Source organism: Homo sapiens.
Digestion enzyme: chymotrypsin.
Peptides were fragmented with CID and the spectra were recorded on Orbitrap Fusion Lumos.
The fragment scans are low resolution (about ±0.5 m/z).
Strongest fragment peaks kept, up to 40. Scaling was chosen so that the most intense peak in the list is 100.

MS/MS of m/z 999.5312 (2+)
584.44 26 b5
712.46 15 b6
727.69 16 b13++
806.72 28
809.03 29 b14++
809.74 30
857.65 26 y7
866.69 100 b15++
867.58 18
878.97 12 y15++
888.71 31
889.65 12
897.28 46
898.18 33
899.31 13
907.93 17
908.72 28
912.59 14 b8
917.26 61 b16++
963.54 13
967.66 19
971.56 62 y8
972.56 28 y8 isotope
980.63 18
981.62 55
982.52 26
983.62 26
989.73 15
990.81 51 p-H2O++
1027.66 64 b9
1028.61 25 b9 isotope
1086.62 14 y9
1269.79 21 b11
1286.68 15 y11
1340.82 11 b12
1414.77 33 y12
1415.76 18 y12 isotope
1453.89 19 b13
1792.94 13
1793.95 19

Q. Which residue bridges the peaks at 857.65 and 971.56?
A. The gap amounts to 113.91; the matching residue is asparagine (N) at residue mass 114.04.

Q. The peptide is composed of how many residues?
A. Residues: 17.

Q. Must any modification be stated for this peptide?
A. None.

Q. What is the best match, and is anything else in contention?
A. IKNLDKSIDNKALYDTF
Conf.: 90%
Competing matches: none found

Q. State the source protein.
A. Polyadenylate-binding protein 1 (PABPC1, P11940), residues 103 to 119; it is shared, with other genes numbering 1.

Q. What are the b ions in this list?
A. b5, b6, b8, b9, b11, b12, b13, b14, b15 and b16.

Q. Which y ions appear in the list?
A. y7, y8, y9, y11, y12 and y15.